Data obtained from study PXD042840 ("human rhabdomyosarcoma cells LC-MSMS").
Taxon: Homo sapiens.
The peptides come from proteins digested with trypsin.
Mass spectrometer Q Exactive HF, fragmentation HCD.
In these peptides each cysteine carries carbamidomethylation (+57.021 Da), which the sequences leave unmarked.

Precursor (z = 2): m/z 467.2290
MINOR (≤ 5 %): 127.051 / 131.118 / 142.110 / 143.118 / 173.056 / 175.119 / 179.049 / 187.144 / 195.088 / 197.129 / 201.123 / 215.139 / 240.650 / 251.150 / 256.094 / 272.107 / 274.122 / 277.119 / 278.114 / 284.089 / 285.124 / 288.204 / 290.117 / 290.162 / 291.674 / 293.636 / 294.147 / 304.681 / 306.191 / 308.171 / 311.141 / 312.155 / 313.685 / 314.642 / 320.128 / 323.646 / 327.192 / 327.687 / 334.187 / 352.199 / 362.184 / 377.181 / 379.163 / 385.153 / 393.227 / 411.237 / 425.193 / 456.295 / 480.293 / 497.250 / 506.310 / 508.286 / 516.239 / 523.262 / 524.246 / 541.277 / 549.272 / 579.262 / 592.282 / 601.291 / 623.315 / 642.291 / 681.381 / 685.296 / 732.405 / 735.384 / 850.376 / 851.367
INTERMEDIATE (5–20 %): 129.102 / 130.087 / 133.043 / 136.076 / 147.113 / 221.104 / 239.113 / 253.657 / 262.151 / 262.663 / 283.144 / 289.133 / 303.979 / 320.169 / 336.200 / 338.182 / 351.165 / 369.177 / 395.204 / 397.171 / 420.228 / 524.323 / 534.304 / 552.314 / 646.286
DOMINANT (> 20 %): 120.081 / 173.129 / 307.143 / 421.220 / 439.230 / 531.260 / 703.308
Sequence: YFVFN[+0.9840]SR
Est. probability: 55%
Observed mass: 932.443 Da
Annotation: 120.08 [imm. F], 136.08 [imm. Y], 175.12 [y1], 262.15 [y2], 283.14 [a2], 311.14 [b2], 377.18 [y3], 524.25 [y4], 623.32 [y5]